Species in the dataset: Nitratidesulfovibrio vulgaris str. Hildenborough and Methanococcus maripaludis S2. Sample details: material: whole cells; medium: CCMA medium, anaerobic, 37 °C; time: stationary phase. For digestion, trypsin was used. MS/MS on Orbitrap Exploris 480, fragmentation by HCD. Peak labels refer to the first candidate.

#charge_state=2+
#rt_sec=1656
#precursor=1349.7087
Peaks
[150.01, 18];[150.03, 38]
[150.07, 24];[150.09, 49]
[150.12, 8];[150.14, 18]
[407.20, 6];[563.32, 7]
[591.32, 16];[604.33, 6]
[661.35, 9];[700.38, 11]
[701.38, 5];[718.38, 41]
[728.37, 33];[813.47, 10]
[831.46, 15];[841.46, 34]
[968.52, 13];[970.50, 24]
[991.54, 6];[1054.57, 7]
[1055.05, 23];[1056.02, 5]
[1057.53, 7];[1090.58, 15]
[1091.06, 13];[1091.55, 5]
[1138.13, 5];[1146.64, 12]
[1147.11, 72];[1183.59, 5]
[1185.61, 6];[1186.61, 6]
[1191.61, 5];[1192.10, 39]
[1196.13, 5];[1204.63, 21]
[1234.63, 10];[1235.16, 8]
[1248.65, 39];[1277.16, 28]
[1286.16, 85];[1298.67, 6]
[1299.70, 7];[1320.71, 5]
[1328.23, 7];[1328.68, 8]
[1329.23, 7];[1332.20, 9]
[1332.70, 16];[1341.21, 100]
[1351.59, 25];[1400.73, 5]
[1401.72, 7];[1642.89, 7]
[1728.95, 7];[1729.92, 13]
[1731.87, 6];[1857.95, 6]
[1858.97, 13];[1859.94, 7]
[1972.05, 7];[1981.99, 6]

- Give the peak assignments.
  b3 (407.20); a5 (563.32); b5 (591.32); y6 (604.33); y7 (661.35); a6 (700.38); y8 (718.38); b6 (728.37); a7 (813.47); y9 (831.46); b7 (841.46); y10 (968.52); b8 (970.50); b9 (1057.53); b22^2 (1191.61); y24-NH3^2 (1277.16); b12 (1298.67); p-NH3^2 (1341.21); y13 (1400.73); y13 M+1 (1401.72); y18 (1857.95)

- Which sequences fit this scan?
  KYDLAHIESGAIFREHIGGGTELGK (confidence 99%)

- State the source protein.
  Adenylate kinase (adk, Q72AR0, Nitratidesulfovibrio vulgaris), residues 23 to 47.

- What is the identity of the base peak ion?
  You are looking at p-NH3^2 at m/z 1341.21, which corresponds to the whole peptide after loss of ammonia.

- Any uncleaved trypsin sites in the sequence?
  The chain stayed uncut after K1 and R14, which makes 2.

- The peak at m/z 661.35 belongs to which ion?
  mz=661.35; ion=y7; description=the last 7 residues (GGTELGK), charge 1+